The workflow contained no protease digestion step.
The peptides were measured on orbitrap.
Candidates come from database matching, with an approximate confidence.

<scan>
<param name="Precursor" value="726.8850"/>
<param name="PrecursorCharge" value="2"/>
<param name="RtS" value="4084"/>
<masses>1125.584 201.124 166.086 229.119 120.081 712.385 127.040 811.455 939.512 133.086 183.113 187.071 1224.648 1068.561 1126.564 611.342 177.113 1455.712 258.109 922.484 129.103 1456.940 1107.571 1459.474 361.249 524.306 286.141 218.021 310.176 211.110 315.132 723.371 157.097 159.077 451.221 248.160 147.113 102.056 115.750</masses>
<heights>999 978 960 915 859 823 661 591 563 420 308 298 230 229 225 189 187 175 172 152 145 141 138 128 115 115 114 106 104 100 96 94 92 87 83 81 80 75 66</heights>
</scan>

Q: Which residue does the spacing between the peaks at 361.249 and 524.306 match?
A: Difference 163.057, in line with tyrosine (Y) (residue mass 163.063).

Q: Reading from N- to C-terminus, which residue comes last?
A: K, that is, lysine.

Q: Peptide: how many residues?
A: Number of residues: 13.

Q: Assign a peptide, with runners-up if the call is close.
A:
1. EVVGEQVTSYLTK (prob. 99%)

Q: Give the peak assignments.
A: 102.06 a1; 129.10 y1-H2O; 147.11 y1; 157.10 internal VG; 159.08 internal GE-CO; 187.07 internal GE; 201.12 a2; 211.11 b2-H2O; 229.12 b2; 248.16 y2; 258.11 internal EQ; 286.14 internal VGE; 310.18 b3-H2O; 315.13 internal GEQ; 361.25 y3; 451.22 internal VTSY; 524.31 y4; 611.34 y5; 712.39 y6; 723.37 b7-H2O; 811.46 y7; 922.48 y8-NH3; 939.51 y8; 1068.56 y9; 1107.57 y10-H2O; 1125.58 y10; 1224.65 y11

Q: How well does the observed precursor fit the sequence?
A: Calculated m/z 726.8827 implies an error of +3.2 ppm.